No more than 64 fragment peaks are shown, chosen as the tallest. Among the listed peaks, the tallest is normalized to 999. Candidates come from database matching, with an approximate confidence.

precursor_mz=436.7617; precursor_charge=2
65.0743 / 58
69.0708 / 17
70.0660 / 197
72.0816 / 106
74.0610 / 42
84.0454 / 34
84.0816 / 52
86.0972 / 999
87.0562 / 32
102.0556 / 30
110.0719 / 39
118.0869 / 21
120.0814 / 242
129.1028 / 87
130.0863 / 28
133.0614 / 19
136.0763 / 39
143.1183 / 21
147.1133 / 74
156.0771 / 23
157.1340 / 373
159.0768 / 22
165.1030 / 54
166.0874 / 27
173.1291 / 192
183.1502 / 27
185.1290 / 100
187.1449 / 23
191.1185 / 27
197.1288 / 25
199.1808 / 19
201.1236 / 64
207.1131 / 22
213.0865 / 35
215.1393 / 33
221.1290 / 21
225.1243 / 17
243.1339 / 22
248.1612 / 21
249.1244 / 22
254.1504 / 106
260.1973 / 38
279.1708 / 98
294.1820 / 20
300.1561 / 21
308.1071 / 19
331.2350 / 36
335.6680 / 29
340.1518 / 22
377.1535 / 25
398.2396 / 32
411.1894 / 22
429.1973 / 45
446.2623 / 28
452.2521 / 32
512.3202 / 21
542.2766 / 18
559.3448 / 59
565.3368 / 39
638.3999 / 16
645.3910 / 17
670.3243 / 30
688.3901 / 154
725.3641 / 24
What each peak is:
- 147.1133: y1 +K
- 260.1973: y2 +L
- 331.2350: y3 +A
- 446.2623: y4 +D
- 559.3448: y5 +L
- 688.3901: y6 +E
- 185.1290: b2 +AL
- 129.1028: y1-H2O
- 130.0863: y1-NH3
- 157.1340: a2
- 215.1393: internal-LE-CO
- 225.1243: internal-LE-H2O
- 243.1339: internal-LE
- 300.1561: internal-LDA
- 429.1973: internal-ELDA
- 84.0454: E-H2O immonium
- 84.0816: K-NH3 immonium
- 86.0972: L/I immonium
- 102.0556: E immonium
ID: ALELDALK (0.99)
PTMs: none
Elemental formula: C39H69N9O13
Calculated monoisotopic mass: 871.5015 Da
Mass error: +8.4 ppm
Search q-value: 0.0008
Protein match: Aminopeptidase (NEMVEDRAFT_v1g240852, A7RUV9)
Protein positions: 359-366
Protein's organism: Nematostella vectensis
Neutral mass: 871.509 Da

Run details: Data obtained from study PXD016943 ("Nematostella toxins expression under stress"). The specimen is from Nematostella vectensis. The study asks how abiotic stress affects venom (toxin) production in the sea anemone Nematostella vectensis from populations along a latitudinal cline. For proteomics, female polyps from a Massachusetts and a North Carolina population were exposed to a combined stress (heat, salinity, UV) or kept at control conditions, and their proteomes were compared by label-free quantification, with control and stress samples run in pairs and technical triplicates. Conditions of this sample: material: whole polyps (3 females pooled); strain: North Carolina population; treatment: control (20 °C, normal conditions). Proteins were digested with trypsin. Mass spectrometer: Q Exactive. Fragmentation method: HCD.